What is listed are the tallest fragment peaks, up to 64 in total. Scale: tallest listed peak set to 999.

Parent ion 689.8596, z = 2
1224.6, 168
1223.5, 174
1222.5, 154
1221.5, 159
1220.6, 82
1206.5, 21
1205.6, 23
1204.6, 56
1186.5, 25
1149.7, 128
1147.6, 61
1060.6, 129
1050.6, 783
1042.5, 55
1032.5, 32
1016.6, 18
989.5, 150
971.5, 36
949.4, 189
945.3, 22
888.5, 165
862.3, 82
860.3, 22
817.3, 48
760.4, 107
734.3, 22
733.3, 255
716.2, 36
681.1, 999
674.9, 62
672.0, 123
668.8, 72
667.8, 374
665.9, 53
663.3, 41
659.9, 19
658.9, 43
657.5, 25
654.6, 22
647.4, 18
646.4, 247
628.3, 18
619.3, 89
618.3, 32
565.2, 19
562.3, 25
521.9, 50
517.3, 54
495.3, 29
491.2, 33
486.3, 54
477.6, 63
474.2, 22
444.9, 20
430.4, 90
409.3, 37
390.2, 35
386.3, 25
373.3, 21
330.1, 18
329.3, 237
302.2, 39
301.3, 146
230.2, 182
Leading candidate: (tmt)-VTSENGATASGR
Probability: 99%
Alternative assignments: none
Formula: C52[13C]4H96N17[15N]O22; Error: -0.3 ppm; Matched intensity: 64%; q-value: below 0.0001; From protein: E3 ubiquitin-protein ligase Praja-2 (Pja2, Q80U04); Precursor neutral mass: 1377.705 Da; Stretches of unproven order: none
Peak labels: a1 at 301.3 | b1 at 329.3 | y4-NH3 at 373.3 | y4 at 390.2 | b2 at 430.4 | y5-NH3 at 474.2 | y5 at 491.2 | b3 at 517.3 | y6 at 562.3 | a4 at 618.3 | y7 at 619.3 | b4-H2O at 628.3 | b4 at 646.4 | b4 M+1 at 647.4 | parent-H2O++ at 681.1 | y8 at 733.3 | y8 M+1 at 734.3 | b5 at 760.4 | b6 at 817.3 | y9 at 862.3 | b7 at 888.5 | y10 at 949.4 | b8-H2O at 971.5 | b8 at 989.5 | b9-H2O at 1042.5 | y11 at 1050.6 | b9 at 1060.6 | b10 at 1147.6 | b11-H2O at 1186.5 | b11 at 1204.6 | b11 M+1 at 1205.6

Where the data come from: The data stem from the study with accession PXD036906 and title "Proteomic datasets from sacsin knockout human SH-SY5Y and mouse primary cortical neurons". Sample origin: Mus musculus. The peptides come from proteins digested with trypsin. MS2 fragmentation method: CID. Fragment masses are of low resolution, good to about 0.5 m/z.